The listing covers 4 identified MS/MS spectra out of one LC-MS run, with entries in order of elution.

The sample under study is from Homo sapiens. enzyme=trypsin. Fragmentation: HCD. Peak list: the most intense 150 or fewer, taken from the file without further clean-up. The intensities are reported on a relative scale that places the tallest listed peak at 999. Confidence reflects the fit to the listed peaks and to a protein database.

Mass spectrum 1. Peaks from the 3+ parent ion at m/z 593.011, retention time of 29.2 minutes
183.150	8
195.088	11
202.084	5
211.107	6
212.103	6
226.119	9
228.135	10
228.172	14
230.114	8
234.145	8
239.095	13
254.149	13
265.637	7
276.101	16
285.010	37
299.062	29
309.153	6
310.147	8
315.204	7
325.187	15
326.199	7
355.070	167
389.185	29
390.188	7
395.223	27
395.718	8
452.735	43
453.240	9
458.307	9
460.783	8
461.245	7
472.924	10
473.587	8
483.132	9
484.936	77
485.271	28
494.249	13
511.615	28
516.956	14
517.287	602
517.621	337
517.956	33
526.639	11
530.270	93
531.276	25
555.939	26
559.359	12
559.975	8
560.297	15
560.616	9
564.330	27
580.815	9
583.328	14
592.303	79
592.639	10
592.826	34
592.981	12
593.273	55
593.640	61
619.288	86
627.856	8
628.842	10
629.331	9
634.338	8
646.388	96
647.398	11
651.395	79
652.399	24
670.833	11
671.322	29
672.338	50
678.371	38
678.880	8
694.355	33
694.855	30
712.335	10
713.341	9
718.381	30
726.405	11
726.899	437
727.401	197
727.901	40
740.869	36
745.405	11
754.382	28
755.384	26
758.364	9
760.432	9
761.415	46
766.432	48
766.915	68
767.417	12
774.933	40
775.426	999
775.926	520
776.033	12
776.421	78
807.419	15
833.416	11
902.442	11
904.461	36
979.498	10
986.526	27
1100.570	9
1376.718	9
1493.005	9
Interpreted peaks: 458.307 -> y4; 559.359 -> y5 +T; 646.388 -> y6 +S; 761.415 -> y7 +N(+0.98); 986.526 -> y9 +PQ; 1100.570 -> y10 +N; 628.842 -> y11++ +R; 678.371 -> y12++ +V; 726.899 -> y13++ +P; 484.936 -> y13+++; 775.426 -> y14++ +P; 517.287 -> y14+++; 228.172 -> b2 +VK; 766.432 -> b14++; 718.381 -> y13-NH3++; 766.915 -> y14-NH3++; 212.103 -> int(NP); 226.119 -> int(PQ); 485.271 -> y13+++ iso1; 517.621 -> y14+++ iso1; 517.956 -> y14+++ iso2; 727.401 -> y13++ iso1; 727.901 -> y13++ iso2; 767.417 -> y14-NH3++ iso1; 775.926 -> y14++ iso1; 776.421 -> y14++ iso2
Match: VKPPVRNPQN(+0.98)STVLAR
Probability correct: 98%
Next best: n/a
PTMs: deamidation on N10
Matched intensity: 68%
Organism: Homo sapiens

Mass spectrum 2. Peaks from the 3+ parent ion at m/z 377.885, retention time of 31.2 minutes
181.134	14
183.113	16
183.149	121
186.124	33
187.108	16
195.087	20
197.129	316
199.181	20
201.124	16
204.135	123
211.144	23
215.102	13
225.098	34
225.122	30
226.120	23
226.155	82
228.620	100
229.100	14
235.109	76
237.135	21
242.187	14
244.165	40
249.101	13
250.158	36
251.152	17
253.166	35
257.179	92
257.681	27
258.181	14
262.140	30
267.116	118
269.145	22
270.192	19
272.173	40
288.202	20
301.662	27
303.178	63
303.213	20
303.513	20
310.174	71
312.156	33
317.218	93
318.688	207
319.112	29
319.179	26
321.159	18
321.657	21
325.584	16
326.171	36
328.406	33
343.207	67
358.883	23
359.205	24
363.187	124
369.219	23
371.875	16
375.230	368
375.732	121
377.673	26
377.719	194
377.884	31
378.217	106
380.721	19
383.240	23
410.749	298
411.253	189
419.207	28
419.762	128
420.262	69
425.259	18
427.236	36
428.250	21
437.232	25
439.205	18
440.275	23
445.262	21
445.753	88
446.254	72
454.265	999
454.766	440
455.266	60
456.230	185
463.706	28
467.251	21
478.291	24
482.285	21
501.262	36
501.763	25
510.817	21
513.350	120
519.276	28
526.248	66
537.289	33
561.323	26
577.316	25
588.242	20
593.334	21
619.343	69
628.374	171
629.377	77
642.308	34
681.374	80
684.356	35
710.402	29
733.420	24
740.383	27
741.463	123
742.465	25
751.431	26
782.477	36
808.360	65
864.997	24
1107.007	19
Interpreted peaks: 272.173 -> y2 +PR; 343.207 -> y3 +A; 250.158 -> y4++ +R; 318.688 -> y5++ +H; 375.230 -> y6++ +L; 410.749 -> y7++ +A; 454.265 -> y8++ +S; 303.178 -> y8+++; 510.817 -> y9++ +L; 225.122 -> b2 +(-17.03)-QL; 312.156 -> b3 +S; 482.285 -> y4-NH3; 619.343 -> y5-NH3; 310.174 -> y5-NH3++; 445.262 -> y8-H2O++; 445.753 -> y8-NH3++; 197.129 -> a2; 371.875 -> prec-H2O+++; 377.884 -> prec+++; 183.113 -> int(LS-H2O); 201.124 -> int(LS); 251.152 -> int(LH); 478.291 -> int(ALHR); 303.513 -> y8+++ iso1; 375.732 -> y6++ iso1; 411.253 -> y7++ iso1; 446.254 -> y8-NH3++ iso1; 454.766 -> y8++ iso1; 455.266 -> y8++ iso2
Match: (-17.03)-QLSALHRAPR
Probability correct: 99%
Next best: n/a
PTMs: cyclisation to pyroglutamate on the N-terminus
Matched intensity: 49%
Organism: Homo sapiens

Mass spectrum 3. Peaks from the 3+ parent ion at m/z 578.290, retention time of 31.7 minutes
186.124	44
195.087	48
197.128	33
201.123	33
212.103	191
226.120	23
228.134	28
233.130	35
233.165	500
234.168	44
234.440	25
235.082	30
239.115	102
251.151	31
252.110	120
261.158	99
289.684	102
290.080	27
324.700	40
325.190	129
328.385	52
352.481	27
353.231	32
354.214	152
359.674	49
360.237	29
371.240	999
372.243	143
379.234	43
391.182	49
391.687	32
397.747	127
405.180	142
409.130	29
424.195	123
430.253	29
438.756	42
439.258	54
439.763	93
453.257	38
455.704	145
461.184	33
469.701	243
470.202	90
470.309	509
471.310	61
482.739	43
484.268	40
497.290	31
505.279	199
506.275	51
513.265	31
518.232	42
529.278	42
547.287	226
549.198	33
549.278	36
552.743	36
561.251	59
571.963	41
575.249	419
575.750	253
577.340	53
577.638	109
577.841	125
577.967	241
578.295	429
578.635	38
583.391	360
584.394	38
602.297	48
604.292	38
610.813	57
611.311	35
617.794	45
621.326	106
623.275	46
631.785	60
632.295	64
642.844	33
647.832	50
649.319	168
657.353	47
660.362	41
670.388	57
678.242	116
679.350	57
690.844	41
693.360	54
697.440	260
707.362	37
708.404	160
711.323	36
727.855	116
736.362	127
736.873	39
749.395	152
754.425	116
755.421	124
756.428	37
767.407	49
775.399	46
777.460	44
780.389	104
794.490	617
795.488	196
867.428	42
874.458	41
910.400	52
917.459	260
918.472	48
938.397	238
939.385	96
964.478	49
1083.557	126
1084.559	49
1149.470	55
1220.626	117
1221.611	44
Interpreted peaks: 371.240 -> y3 +PVR; 186.124 -> y3++; 470.309 -> y4 +V; 583.391 -> y5 +L; 697.440 -> y6 +N; 794.490 -> y7 +P; 397.747 -> y7++; 1083.557 -> y9 +C(+57.02)E; 1220.626 -> y10 +H; 610.813 -> y10++; 679.350 -> y11++ +H; 736.362 -> y12++ +N; 261.158 -> b2 +FI; 649.319 -> b5 +NHH; 405.180 -> b6++ +C(+57.02); 938.397 -> b7 +E; 469.701 -> b7++; 518.232 -> b8++ +P; 1149.470 -> b9 +N; 575.249 -> b9++; 631.785 -> b10++ +L; 353.231 -> y3-H2O; 354.214 -> y3-NH3; 777.460 -> y7-NH3; 453.257 -> y8-H2O++; 602.297 -> y10-NH3++; 727.855 -> y12-NH3++; 632.295 -> b5-NH3; 461.184 -> b7-NH3++; 623.275 -> b10-NH3++; 233.165 -> a2; 621.326 -> a5; 910.400 -> a7; 571.963 -> prec-H2O+++; 577.967 -> prec+++; 197.128 -> int(VP); 212.103 -> int(PN); 228.134 -> int(IN); 252.110 -> int(NH); 290.080 -> int(C(+57.02)E); 325.190 -> int(PNL); 549.198 -> int(NHHC(+57.02)); 234.168 -> a2 iso1; 372.243 -> y3 iso1; 470.202 -> b7++ iso1; 471.310 -> y4 iso1; 575.750 -> b9++ iso1; 584.394 -> y5 iso1; 611.311 -> y10++ iso1; 795.488 -> y7 iso1; 1084.559 -> y9 iso1
Match: FINHHC(+57.02)EPNLVPVR isolated at M+1
Probability correct: 90%
Next best: n/a
PTMs: carbamidomethylation on C6
Matched intensity: 62%
Organism: Homo sapiens

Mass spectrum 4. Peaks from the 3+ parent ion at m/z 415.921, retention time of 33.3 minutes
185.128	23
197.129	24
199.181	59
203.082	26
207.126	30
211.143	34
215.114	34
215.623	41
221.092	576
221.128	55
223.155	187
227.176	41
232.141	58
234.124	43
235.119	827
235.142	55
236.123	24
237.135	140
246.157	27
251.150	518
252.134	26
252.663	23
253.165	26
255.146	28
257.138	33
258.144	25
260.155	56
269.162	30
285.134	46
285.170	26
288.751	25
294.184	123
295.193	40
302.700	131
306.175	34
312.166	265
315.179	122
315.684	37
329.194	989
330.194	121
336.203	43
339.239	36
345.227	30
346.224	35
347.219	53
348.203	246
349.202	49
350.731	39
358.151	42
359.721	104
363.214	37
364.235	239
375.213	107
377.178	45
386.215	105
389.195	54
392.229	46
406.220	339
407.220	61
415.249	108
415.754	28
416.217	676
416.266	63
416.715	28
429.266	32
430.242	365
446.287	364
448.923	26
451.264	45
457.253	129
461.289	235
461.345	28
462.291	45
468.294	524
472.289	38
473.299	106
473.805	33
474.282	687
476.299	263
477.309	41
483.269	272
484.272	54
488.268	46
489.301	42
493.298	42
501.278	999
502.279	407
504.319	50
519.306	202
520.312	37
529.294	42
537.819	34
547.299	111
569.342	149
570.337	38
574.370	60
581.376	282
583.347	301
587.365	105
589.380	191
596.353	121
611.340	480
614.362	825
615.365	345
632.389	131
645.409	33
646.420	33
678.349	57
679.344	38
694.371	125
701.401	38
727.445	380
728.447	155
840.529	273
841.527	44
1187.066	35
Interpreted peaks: 232.141 -> y2 +GR; 329.194 -> y3 +P; 430.242 -> y4 +T; 215.623 -> y4++; 501.278 -> y5 +A; 614.362 -> y6 +I; 727.445 -> y7 +I; 840.529 -> y8 +I; 489.301 -> y9++ +H; 537.819 -> y10++ +P; 269.162 -> b2 +(+43.01)-KP; 406.220 -> b3 +H; 519.306 -> b4 +I; 260.155 -> b4++; 632.389 -> b5 +I; 215.114 -> y2-NH3; 312.166 -> y3-NH3; 483.269 -> y5-H2O; 596.353 -> y6-H2O; 251.150 -> b2-H2O; 252.134 -> b2-NH3; 389.195 -> b3-NH3; 364.235 -> b6-H2O++; 185.128 -> int(IA); 199.181 -> int(II-CO); 207.126 -> int(PH-CO); 227.176 -> int(II); 235.119 -> int(PH); 348.203 -> int(PHI); 461.289 -> int(PHII); 574.370 -> int(PHIII); 645.409 -> int(PHIIIA); 236.123 -> int(PH) iso1; 330.194 -> y3 iso1; 407.220 -> b3 iso1; 462.291 -> int(PHII) iso1; 484.272 -> y5-H2O iso1; 502.279 -> y5 iso1; 520.312 -> b4 iso1; 615.365 -> y6 iso1; 728.447 -> y7 iso1; 841.527 -> y8 iso1
Match: (+43.01)-KPHIIIATPGR
Probability correct: 99%
Next best: n/a
PTMs: carbamylation on the N-terminus
Matched intensity: 53%
Organism: Homo sapiens